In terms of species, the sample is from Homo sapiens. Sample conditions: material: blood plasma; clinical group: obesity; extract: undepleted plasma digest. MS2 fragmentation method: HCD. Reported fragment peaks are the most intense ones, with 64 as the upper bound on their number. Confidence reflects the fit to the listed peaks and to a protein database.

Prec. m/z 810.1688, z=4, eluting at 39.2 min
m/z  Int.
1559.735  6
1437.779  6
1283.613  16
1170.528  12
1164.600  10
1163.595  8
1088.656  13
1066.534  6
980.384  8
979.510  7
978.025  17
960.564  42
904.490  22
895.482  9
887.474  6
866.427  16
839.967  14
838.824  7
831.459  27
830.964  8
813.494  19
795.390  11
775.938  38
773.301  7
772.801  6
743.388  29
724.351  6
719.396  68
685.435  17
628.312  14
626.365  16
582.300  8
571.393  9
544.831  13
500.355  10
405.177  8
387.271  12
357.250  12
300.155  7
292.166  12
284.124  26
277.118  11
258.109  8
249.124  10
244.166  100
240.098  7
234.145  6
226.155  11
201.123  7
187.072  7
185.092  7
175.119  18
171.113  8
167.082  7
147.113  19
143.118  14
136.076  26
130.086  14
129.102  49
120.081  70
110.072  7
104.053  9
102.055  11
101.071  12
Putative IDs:
* (+42.01)-QNLIKQNC(+57.02)ELFEQLGEYKFQNALLVR: 90%
Calculated mass: 3236.6652 Da | Precursor mass error: -5.9 ppm | Intensity explained: 56% | Bonds covered: 14 of 25 | Organism: Homo sapiens | Observed mass: 3236.646 Da | Order not fixed by the main ion series: Q1-L10, G15-E16, L24-V25
What each peak is: 101.07 [immonium Q] | 102.06 [immonium E] | 120.08 [immonium F] | 136.08 [immonium Y] | 143.12 [internal-LG-CO] | 171.11 [internal-LG] | 175.12 [y1] | 187.07 [internal-GE] | 240.10 [internal-EQ-H2O] | 249.12 [internal-FE-CO] | 258.11 [internal-EQ] | 277.12 [internal-FE] | 292.17 [internal-YK] | 300.16 [internal-LGE] | 387.27 [y3] | 405.18 [internal-FEQ] | 500.36 [y4] | 544.83 [y9++] | 571.39 [y5] | 626.37 [y10++] | 685.44 [y6] | 719.40 [y12++] | 775.94 [y13++] | 813.49 [y7] | 830.96 [y14-H2O++] | 831.46 [y14-NH3++] | 839.97 [y14++] | 895.48 [y15-H2O++] | 904.49 [y15++] | 960.56 [y8] | 978.03 [y16++] | 1088.66 [y9] | 1437.78 [y12]